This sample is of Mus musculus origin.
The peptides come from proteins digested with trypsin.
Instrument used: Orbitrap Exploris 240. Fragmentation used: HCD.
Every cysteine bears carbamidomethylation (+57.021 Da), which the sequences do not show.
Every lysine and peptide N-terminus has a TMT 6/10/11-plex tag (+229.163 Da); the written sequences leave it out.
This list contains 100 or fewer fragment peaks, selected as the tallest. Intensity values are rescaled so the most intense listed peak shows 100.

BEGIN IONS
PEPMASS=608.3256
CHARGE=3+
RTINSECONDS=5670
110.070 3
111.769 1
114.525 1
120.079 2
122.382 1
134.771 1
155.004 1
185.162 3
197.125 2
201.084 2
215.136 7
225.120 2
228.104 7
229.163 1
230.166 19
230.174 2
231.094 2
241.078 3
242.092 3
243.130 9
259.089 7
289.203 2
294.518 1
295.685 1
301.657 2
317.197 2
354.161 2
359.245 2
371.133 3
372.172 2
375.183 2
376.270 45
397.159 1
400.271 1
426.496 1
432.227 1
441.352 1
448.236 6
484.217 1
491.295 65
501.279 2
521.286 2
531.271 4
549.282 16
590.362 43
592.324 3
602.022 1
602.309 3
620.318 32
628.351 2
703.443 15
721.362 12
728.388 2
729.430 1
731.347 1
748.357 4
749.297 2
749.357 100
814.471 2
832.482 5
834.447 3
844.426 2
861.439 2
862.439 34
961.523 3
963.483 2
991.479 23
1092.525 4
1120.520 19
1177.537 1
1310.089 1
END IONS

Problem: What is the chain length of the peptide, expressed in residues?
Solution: The peptide is 12 residues long.

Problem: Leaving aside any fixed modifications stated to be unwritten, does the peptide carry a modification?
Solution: Negative.

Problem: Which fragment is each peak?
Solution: 376.27 [y1 +K] | 491.30 [y2 +D] | 590.36 [y3 +V] | 295.69 [y3(2+)] | 703.44 [y4 +L] | 832.48 [y5 +E] | 961.52 [y6 +E] | 317.20 [b1 +S] | 448.24 [b2 +M] | 549.28 [b3 +T] | 620.32 [b4 +A] | 749.36 [b5 +E] | 862.44 [b6 +L] | 991.48 [b7 +E] | 1120.52 [b8 +E] | 359.25 [y1-17] | 814.47 [y5-18] | 531.27 [b3-18] | 602.31 [b4-18] | 731.35 [b5-18] | 844.43 [b6-18] | 289.20 [a1] | 521.29 [a3] | 592.32 [a4] | 721.36 [a5] | 834.45 [a6] | 963.48 [a7] | 1092.53 [a8] | 201.08 [AE internal] | 215.14 [EL-28 internal] | 225.12 [EL-18 internal] | 231.09 [EE-28 internal] | 241.08 [EE-18 internal] | 243.13 [EL internal] | 259.09 [EE internal] | 354.16 [ELE-18 internal] | 372.17 [ELE internal] | 230.17 [tag ion]

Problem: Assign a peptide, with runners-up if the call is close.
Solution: SMTAELEELVDK
Probability correct: 0.99